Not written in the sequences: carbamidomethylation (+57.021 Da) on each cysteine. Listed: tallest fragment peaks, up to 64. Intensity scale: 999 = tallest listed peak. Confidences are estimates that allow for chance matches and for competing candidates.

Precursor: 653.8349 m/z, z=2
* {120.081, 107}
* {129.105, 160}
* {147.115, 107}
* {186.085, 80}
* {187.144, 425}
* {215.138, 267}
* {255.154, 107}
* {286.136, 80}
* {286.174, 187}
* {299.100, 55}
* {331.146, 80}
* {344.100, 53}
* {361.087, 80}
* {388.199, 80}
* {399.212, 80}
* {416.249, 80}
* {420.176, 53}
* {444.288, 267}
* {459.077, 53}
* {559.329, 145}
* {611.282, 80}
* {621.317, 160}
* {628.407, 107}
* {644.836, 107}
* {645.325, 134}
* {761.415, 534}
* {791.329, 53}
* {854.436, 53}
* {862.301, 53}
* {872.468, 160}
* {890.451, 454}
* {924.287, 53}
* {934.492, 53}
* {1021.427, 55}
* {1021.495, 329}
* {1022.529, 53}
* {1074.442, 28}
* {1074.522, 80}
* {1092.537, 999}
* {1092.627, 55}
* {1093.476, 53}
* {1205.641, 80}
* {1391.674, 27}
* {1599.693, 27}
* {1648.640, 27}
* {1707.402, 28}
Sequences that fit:
1. TIAMETTDGLVR, probability 99%
Modifications: none; Elemental formula: C54H95N15O20S; Theoretical neutral mass: 1305.6599 Da; Matched intensity: 64%; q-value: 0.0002; Neutral mass: 1305.655 Da; Residues whose order the peaks leave open: G9-R12
Peak labels:
444.288 y4+
559.329 y5+
761.415 y7+
890.451 y8+
1021.495 y9+
1092.537 y10+
1205.641 y11+
215.138 b2+
286.174 b3+
1074.522 y10-H2O+
399.212 b4-H2O+
187.144 a2+
644.836 p-H2O++
645.325 p-NH3++

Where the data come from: The study looks for phosphoproteins that act downstream of SnRK2 protein kinases in abscisic acid (ABA) signalling in the moss Physcomitrella patens. Phosphoproteomes of a SnRK2 quadruple knockout mutant were measured by label-free LC-MS/MS, presumably alongside wild type. Experimental condition: organism: Physcomitrella patens. Cleaved with trypsin. The mass spectrometer used for acquisition was TripleTOF 5600.